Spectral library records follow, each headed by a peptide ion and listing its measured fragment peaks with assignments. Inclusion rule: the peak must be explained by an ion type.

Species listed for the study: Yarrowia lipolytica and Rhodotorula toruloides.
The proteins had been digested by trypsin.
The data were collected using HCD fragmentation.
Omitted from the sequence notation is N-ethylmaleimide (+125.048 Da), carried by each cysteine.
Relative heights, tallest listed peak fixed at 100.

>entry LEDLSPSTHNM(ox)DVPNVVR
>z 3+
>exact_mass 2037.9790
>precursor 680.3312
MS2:
175.1184/7 "y1"
201.1234/5 "int(LS)"
215.1385/37 "a2"
229.1188/2 "int(DL)"
243.1335/27 "b2"
245.0763/3 "int(ED)"
274.1863/2 "y2"
292.6790/2 "y5++"
316.1494/3 "int(DLS)"
340.1505/2 "b3-H2O"
358.1607/32 "b3"
423.1972/2 "int(PSTH)"
443.2489/5 "a4"
445.1910/3 "int(EDLS)"
471.2455/2 "b4"
540.2693/2 "b5-H2O"
558.2766/5 "b5"
566.7963/2 "y10-CH4SO++"
584.3503/24 "y5"
598.7948/8 "y10++"
649.3180/5 "y11++"
674.3303/2 "precursor-H2O+++"
683.4182/14 "y6"
692.8342/5 "y12++"
709.3610/18 "y13-CH4SO++"
732.3550/6 "y13-H2O++"
741.3602/95 "y13++"
752.8769/12 "y14-CH4SO++"
775.8705/3 "y14-H2O++"
784.8762/70 "y14++"
798.4449/4 "y7"
809.4169/4 "y15-CH4SO++"
832.9066/2 "y15-NH3++"
841.4170/24 "y15++"
866.9319/23 "y16-CH4SO++"
881.4830/2 "y8-CH4SO"
889.9299/7 "y16-H2O++"
890.4200/5 "y16-NH3++"
898.9297/100 "y16++"
931.4565/6 "y17-CH4SO++"
945.4716/3 "y8"
954.4421/7 "y17-H2O++"
963.4500/19 "y17++"
995.5247/3 "y9-CH4SO"
1059.5214/7 "y9"
Certainty: confident

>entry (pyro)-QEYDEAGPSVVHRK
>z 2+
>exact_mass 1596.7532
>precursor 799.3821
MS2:
136.0751/22 "imm(Y)"
303.2125/27 "y2"
440.2694/48 "y3"
475.7782/40 "y9++"
519.1767/26 "b4"
539.3368/34 "y4"
540.3001/52 "y10++"
790.3821/36 "precursor-H2O++"
822.4847/47 "y7"
879.5139/100 "y8"
950.5535/64 "y9"
Certainty: confident